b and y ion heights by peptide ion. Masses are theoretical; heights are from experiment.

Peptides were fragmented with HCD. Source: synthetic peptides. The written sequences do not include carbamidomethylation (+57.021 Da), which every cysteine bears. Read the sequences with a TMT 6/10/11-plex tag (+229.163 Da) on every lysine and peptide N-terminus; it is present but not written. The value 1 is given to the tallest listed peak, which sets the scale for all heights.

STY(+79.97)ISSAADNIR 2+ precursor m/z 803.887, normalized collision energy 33
175.1190 | 0.380 y1,
288.2030 | 0.110 y2,
317.2022 | 0.300 b1,
402.2459 | 1.000 y3,
418.2499 | 0.110 b2,
517.2729 | 0.110 y4,
588.3100 | 0.100 y5,
645.7899 | 0.010 y11^2+,
659.3471 | 0.090 y6,
661.2796 | 0.110 b3,
746.3792 | 0.260 y7,
774.3636 | 0.210 b4,
833.4112 | 0.200 y8,
861.3957 | 0.060 b5,
946.4952 | 0.090 y9,
948.4277 | 0.030 b6,
1019.4648 | 0.070 b7,
1090.5020 | 0.080 b8,
1189.5249 | 0.050 y10,
1205.5288 | 0.300 b9,
1290.5726 | 0.110 y11,
1319.5718 | 0.080 b10,
1432.6559 | 0.080 b11

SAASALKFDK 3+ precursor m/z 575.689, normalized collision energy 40
317.2022 | 0.310 b1,
376.2757 | 1.000 y1,
388.2393 | 0.280 b2,
459.2765 | 0.280 b3,
491.3027 | 0.220 y2,
498.3181 | 0.090 y4^2+,
544.3474 | 0.180 b7^2+,
546.3085 | 0.290 b4,
554.8602 | 0.080 y5^2+,
590.3787 | 0.080 y6^2+,
617.3456 | 0.360 b5,
617.8817 | 0.060 b8^2+,
633.8947 | 0.100 y7^2+,
638.3711 | 0.400 y3,
669.4133 | 0.100 y8^2+,
675.3951 | 0.420 b9^2+,
704.9318 | 0.150 y9^2+,
730.4297 | 0.240 b6,
995.6290 | 0.080 y4

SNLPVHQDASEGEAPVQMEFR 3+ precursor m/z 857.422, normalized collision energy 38
175.1190 | 0.241 y1,
317.2022 | 0.093 b1,
322.1874 | 0.241 y2,
431.2452 | 0.333 b2,
439.2583 | 0.222 b6^2+,
503.2876 | 0.148 b7^2+,
544.3292 | 0.889 b3,
560.8011 | 0.463 b8^2+,
582.2704 | 0.074 y4,
596.3196 | 0.148 b9^2+,
639.8356 | 0.056 b10^2+,
641.3820 | 0.278 b4,
704.3569 | 0.019 b11^2+,
710.3290 | 0.111 y5,
732.8677 | 0.056 b12^2+,
740.4504 | 1.000 b5,
797.3890 | 0.111 b13^2+,
809.3975 | 0.056 y6,
832.9075 | 0.037 b14^2+,
877.5093 | 0.148 b6,
906.4502 | 0.352 y7,
977.4873 | 0.241 y8,
1106.5299 | 0.056 y9,
1163.5514 | 0.259 y10,
1292.5940 | 0.111 y11,
1379.6260 | 0.093 y12,
1450.6631 | 0.111 y13,
1565.6901 | 0.056 y14

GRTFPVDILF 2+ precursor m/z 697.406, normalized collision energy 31
166.0863 | 0.020 y1,
279.1703 | 0.050 y2,
444.2687 | 0.020 b6^2+,
501.7821 | 1.000 b7^2+,
544.3405 | 0.020 b3,
558.3242 | 0.340 b8^2+,
614.8662 | 0.380 b9^2+,
691.4089 | 0.020 b4,
887.5300 | 0.010 b6,
1002.5570 | 0.120 b7,
1115.6411 | 0.060 b8,
1228.7251 | 0.010 b9

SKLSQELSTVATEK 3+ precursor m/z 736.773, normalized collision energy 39
317.2022 | 0.040 b1,
337.7337 | 0.060 b2^2+,
376.2757 | 0.380 y1,
394.2757 | 0.090 b3^2+,
437.7917 | 0.160 b4^2+,
501.8210 | 0.280 b5^2+,
505.3183 | 0.190 y2,
566.3423 | 1.000 b6^2+,
606.3660 | 0.360 y3,
622.8843 | 0.430 b7^2+,
666.4004 | 0.340 b8^2+,
674.4601 | 0.050 b2,
677.4031 | 0.530 y4,
716.9242 | 0.130 b9^2+,
766.4584 | 0.030 b10^2+,
776.4716 | 0.130 y5,
787.5442 | 0.030 b3,
801.9770 | 0.040 b11^2+,
874.5762 | 0.030 b4,
877.5192 | 0.080 y6,
946.5589 | 0.030 y13^2+,
964.5513 | 0.130 y7,
1002.6348 | 0.030 b5,
1077.6353 | 0.030 y8,
1131.6774 | 0.050 b6,
1206.6779 | 0.010 y9,
1244.7615 | 0.020 b7,
1331.7935 | 0.020 b8

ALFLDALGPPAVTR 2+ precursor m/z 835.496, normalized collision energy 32
175.1190 | 0.240 y1,
276.1666 | 0.050 y2,
301.2073 | 0.440 b1,
375.2350 | 0.030 y3,
414.2914 | 0.470 b2,
446.2722 | 0.020 y4,
543.3250 | 0.040 y5,
561.3598 | 0.450 b3,
640.3777 | 0.320 y6,
674.4438 | 0.250 b4,
697.3992 | 0.510 y7,
789.4708 | 0.940 b5,
810.4832 | 0.210 y8,
860.5079 | 0.360 b6,
881.5203 | 1.000 y9,
973.5920 | 0.430 b7,
996.5472 | 0.380 y10,
1030.6134 | 0.460 b8,
1109.6313 | 0.280 y11,
1127.6663 | 0.020 b9,
1256.6997 | 0.370 y12,
1295.7561 | 0.040 b11,
1369.7838 | 0.260 y13,
1394.8245 | 0.040 b12,
1495.8722 | 0.060 b13

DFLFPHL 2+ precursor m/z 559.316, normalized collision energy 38
269.1608 | 0.320 y2,
345.1971 | 0.140 b1,
366.2136 | 0.260 y3,
492.2656 | 0.390 b2,
493.7685 | 0.040 b6^2+,
513.2820 | 0.010 y4,
605.3496 | 1.000 b3,
752.4180 | 0.820 b4,
849.4708 | 0.010 b5

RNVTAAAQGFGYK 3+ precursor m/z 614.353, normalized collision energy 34
250.6608 | 0.030 b2^2+,
270.1732 | 0.030 y2^2+,
300.1950 | 0.010 b3^2+,
350.7188 | 0.060 b4^2+,
376.2757 | 0.460 y1,
386.2374 | 0.160 b5^2+,
421.7559 | 0.480 b6^2+,
457.2745 | 0.440 b7^2+,
464.7581 | 0.020 y6^2+,
521.3038 | 0.720 b8^2+,
539.3391 | 0.290 y2,
549.8145 | 0.670 b9^2+,
596.3605 | 1.000 y3,
599.3827 | 0.020 b3,
623.3487 | 0.200 b10^2+,
651.8594 | 0.180 b11^2+,
700.4304 | 0.030 b4,
733.3911 | 0.040 b12^2+,
743.4290 | 0.240 y4,
771.4675 | 0.070 b5,
800.4504 | 0.580 y5,
913.5417 | 0.200 b7,
928.5090 | 0.090 y6,
999.5461 | 0.040 y7,
1041.6002 | 0.060 b8,
1098.6217 | 0.080 b9,
1141.6204 | 0.010 y9